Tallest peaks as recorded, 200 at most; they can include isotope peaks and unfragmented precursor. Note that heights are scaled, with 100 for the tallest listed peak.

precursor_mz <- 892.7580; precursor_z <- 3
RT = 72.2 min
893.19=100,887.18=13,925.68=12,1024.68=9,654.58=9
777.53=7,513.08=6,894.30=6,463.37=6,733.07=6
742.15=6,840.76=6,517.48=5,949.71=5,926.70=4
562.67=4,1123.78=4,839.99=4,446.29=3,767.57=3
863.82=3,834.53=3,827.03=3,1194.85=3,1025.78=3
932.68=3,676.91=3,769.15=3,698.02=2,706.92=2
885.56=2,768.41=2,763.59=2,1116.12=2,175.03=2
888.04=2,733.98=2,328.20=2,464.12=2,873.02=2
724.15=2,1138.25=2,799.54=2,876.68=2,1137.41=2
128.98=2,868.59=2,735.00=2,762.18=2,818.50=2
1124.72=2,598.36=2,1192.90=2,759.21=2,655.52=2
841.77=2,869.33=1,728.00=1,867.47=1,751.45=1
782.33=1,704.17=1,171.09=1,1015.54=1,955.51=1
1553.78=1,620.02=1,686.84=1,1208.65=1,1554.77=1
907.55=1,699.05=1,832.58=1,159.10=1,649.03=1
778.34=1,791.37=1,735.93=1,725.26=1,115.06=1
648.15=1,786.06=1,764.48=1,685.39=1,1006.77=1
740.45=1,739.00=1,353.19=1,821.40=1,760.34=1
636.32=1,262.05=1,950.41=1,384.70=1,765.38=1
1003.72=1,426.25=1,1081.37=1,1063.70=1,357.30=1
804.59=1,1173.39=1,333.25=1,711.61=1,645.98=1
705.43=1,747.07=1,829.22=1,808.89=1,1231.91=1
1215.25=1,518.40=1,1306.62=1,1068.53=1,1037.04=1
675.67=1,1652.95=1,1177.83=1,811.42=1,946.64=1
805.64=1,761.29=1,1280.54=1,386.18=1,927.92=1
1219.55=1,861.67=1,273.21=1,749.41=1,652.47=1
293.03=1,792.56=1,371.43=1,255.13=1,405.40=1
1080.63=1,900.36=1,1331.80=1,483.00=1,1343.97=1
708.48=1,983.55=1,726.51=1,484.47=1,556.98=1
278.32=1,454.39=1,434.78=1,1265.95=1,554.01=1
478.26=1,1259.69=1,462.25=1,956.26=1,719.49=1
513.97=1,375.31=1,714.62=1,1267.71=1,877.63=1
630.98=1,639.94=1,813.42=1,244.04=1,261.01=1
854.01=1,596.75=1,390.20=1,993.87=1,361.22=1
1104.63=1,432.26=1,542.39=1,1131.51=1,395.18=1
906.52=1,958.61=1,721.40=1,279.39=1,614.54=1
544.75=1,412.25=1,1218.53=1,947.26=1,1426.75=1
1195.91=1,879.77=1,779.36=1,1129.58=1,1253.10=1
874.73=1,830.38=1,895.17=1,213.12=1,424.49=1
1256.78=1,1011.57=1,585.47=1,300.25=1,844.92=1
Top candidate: SAGGMEDMKGDMGGSAAVVGTLHALASR (near certain, 99%)
PTMs: none | Calculated mass: 2675.2466 Da | Precursor error: +2.1 ppm | Share of listed intensity explained: 32% | Protein's organism: Methylorubrum extorquens | Neutral mass: 2675.252 Da
Ions assigned: 333.25 y3+, 517.48 y5+, 654.58 y6+, 767.57 y7+, 868.59 y8+, 925.68 y9+, 463.37 y9++, 1024.68 y10+, 513.08 y10++, 1123.78 y11+, 562.67 y11++, 1194.85 y12+, 1265.95 y13+, 799.54 y17++, 885.56 y19++, 949.71 y20++, 1137.41 y23++, 1259.69 y26++, 273.21 b4+, 907.55 b9+, 1267.71 b13+, 742.15 b16++, 1553.78 b17+, 777.53 b17++, 827.03 b18++, 955.51 b21++, 1080.63 b23++, 1116.12 b24++, 1177.83 y12-NH3+, 1306.62 b14-H2O+, 733.07 b16-H2O++, 867.47 b19-H2O++, 887.18 precursor-H2O+++, 518.40 y5+ isotope, 655.52 y6+ isotope, 926.70 y9+ isotope, 1025.78 y10+ isotope, 1124.72 y11+ isotope, 1195.91 y12+ isotope, 1554.77 b17+ isotope

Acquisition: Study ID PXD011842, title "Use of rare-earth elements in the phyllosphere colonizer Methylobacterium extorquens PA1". Sample species: Methylorubrum extorquens PA1. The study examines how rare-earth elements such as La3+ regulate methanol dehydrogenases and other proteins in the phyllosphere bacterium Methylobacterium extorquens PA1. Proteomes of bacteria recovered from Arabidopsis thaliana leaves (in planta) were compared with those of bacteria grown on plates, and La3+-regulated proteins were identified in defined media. Conditions of this sample: strain: PA1; material: bacterial cells. Digestion: trypsin. Instrument: Orbitrap Fusion (fragmentation by HCD). Fragment m/z values are accurate only to about 0.5.